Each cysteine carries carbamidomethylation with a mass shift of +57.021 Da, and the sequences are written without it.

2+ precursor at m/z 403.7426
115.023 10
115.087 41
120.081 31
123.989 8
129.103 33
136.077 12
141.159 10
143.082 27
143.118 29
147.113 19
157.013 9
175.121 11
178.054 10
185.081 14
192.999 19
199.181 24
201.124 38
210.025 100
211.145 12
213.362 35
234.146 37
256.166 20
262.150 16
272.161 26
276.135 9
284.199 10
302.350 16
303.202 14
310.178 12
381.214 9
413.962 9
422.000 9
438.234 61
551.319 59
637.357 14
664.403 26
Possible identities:
1) AAILGFSK | 99%
PTMs: none | Molecular formula: C38H63N9O10 | Calculated monoisotopic mass: 805.4698 Da | Explained intensity: 44% | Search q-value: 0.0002 | Protein match: Peroxisomal hydratase-dehydrogenase-epimerase (FOX2, Q02207) | Species: Saccharomyces cerevisiae | Measured neutral mass: 805.471 Da
Marked peaks: {"a2": 115.087, "imm. F": 120.081, "y1-H2O": 129.103, "b2": 143.082, "y1": 147.113, "y2": 234.146, "b3": 256.166, "internal ILG": 284.199, "y3": 381.214, "y4": 438.234, "y5": 551.319, "y6": 664.403}

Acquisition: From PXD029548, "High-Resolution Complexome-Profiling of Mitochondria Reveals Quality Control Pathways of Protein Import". Material from Saccharomyces cerevisiae was analysed. Conditions of this sample: material: isolated mitochondria; extract: digitonin-solubilised protein complexes, blue native gel slice; fraction: gel slice 113. Protease for the digest: trypsin. Data acquired on Orbitrap Exploris 480.